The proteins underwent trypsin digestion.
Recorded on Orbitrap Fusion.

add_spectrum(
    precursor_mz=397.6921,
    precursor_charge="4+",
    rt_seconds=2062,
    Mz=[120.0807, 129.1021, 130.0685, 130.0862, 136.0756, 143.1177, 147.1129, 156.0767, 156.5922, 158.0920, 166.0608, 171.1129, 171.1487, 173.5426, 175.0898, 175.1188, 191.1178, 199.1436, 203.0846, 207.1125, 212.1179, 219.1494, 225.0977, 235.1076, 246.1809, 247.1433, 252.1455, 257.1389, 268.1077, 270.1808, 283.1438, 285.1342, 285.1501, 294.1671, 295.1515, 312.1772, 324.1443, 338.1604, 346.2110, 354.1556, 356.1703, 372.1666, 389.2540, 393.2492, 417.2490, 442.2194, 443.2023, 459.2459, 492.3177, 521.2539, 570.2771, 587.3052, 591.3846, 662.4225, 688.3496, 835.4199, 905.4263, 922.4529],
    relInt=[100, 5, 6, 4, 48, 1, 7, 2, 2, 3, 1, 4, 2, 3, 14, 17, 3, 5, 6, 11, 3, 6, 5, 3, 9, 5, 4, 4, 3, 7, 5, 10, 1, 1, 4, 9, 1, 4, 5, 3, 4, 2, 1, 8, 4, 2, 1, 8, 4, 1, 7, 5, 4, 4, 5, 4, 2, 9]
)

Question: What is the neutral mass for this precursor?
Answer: Mass (neutral) 1586.739 Da, computed as (m/z − 1.00728) × 4.

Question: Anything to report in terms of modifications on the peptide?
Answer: No, none to report.

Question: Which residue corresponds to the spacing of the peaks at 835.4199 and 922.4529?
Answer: Observed 87.0330, residue mass 87.0320, matched to serine (S).

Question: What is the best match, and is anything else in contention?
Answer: FYAFHSFTQFHR
Match confidence: secure, 99%

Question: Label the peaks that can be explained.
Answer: {"y1+": 175.12, "y2+": 312.18, "y2++": 156.59, "y3+": 459.25, "y4+": 587.31, "y5+": 688.35, "y6+": 835.42, "y7+": 922.45, "y1-NH3+": 158.09, "y2-H2O+": 294.17, "y2-NH3+": 295.15, "y3-NH3+": 442.22, "y4-NH3+": 570.28, "y7-NH3+": 905.43, "y8-H2O++": 521.25, "a2+": 283.14, "internal-YA-CO": 207.11, "internal-HS": 225.10, "internal-YA": 235.11, "internal-FH-CO": 257.14, "internal-FH": 285.13, "internal-FHS-H2O": 354.16, "internal-AFH": 356.17, "internal-FHS": 372.17, "internal-AFHS": 443.20, "immonium F": 120.08, "immonium Y": 136.08}

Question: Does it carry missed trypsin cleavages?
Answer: None were missed.

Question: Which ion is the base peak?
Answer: mz=120.0807; ion=immonium F; description=the immonium ion of phenylalanine